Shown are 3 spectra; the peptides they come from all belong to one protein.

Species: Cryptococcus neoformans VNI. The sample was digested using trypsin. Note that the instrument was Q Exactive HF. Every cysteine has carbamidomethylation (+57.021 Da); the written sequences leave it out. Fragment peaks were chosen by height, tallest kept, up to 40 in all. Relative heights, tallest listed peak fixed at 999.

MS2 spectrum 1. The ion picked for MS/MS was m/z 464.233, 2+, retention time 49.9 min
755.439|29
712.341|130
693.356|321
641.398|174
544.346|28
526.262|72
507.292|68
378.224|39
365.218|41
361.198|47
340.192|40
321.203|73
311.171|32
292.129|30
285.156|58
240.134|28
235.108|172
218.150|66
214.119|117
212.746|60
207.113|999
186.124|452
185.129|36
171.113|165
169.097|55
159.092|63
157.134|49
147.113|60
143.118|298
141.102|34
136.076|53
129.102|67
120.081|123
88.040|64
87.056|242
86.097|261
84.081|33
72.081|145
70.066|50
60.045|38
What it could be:
* SFGEAAFAK (almost certain, 99%)
Fragment assignments: 60.045 a1+ | 84.081 imm. K-NH3 | 120.081 imm. F | 129.102 y1-H2O+ | 147.113 y1+ | 207.113 a2+ | 218.150 y2+ | 235.108 b2+ | 292.129 b3+ | 365.218 y3+ | 507.292 y5+ | 693.356 y7+
Probably mixed in: GLNPAAAIAK [z=2] - 171.113 b2+ | 285.156 b3+ | 544.346 y6+ | 641.398 y7+ | 755.439 y8+

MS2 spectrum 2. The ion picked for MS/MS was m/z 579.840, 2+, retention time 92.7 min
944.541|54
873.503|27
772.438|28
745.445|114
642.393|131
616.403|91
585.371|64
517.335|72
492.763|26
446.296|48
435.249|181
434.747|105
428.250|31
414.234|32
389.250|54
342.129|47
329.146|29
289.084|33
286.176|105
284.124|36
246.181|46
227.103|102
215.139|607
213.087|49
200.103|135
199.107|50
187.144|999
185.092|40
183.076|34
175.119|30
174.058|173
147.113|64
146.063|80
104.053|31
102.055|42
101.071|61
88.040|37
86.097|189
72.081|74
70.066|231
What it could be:
* TLAQEVASIVK (almost certain, 99%)
Fragment assignments: 72.081 imm. V | 86.097 imm. L/I | 101.071 imm. Q | 102.055 imm. E | 147.113 y1+ | 187.144 a2+ | 200.103 internal-AQ | 215.139 b2+ | 246.181 y2+ | 286.176 b3+ | 329.146 internal-AQE | 414.234 b4+ | 428.250 y8-H2O++ | 446.296 y4+ | 517.335 y5+ | 616.403 y6+ | 745.445 y7+ | 873.503 y8+ | 944.541 y9+

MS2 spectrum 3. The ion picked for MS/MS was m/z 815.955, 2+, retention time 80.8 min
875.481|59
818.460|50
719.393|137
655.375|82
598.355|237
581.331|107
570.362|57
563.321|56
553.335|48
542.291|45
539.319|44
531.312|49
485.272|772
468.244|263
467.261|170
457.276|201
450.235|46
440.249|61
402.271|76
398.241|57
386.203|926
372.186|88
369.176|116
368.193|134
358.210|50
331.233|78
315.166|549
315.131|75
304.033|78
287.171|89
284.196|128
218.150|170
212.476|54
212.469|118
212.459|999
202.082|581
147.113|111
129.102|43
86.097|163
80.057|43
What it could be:
* SNIAVIGTGVSTEALAK (almost certain, 99%)
Fragment assignments: 86.097 imm. L/I | 129.102 y1-H2O+ | 147.113 y1+ | 202.082 b2+ | 218.150 y2+ | 284.196 internal-IAV | 287.171 a3+ | 315.166 b3+ | 331.233 y3+ | 358.210 a4+ | 368.193 b4-H2O+ | 369.176 b4-NH3+ | 386.203 b4+ | 398.241 internal-NIAV | 402.271 y4+ | 457.276 a5+ | 467.261 b5-H2O+ | 468.244 b5-NH3+ | 485.272 b5+ | 531.312 y5+ | 570.362 a6+ | 581.331 b6-NH3+ | 598.355 b6+ | 655.375 b7+ | 719.393 y7+ | 818.460 y8+ | 875.481 y9+

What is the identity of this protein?
Cytochrome b-c1 complex subunit 2, mitochondrial (QCR2, J9VPD8).

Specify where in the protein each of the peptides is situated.
SFGEAAFAK (191-199), SNIAVIGTGVSTEALAK (200-216), TLAQEVASIVK (335-345).

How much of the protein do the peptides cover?
37 of 434 residues; coverage 9%.